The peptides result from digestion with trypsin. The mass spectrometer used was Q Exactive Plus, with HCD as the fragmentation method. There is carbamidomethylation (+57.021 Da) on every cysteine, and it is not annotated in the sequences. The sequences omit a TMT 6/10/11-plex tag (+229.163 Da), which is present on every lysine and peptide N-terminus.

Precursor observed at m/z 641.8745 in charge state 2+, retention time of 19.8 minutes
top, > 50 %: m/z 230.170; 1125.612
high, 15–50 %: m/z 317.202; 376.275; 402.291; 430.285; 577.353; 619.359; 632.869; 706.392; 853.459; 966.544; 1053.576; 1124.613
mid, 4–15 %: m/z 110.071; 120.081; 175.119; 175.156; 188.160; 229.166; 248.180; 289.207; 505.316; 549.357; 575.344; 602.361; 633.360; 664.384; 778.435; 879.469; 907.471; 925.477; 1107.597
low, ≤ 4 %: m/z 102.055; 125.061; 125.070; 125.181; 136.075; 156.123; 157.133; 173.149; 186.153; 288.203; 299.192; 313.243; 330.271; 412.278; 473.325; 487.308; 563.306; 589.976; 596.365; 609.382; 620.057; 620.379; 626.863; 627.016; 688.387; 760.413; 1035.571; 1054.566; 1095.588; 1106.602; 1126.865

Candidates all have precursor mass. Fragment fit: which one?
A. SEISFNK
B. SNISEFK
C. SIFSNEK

Chosen: C (SIFSNEK). b and y ion matches: 4 for A, 5 for B and 12 for C.

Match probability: 99%
Peaks accounted for:
mz,ion
230.17,whole tag
317.20,b1+
376.28,y1+
853.46,y5+
430.29,b2+
706.39,y4+
577.35,b3+
619.36,y3+
632.87,prec-H2O++
402.29,a2+
966.54,y6+
907.47,b6+
633.36,prec-NH3++
778.44,b5+
505.32,y2+
289.21,a1+
664.38,b4+
549.36,a3+
879.47,a6+
120.08,immonium F
412.28,b2-H2O+
760.41,b5-H2O+
688.39,y4-H2O+
102.06,immonium E
487.31,y2-H2O+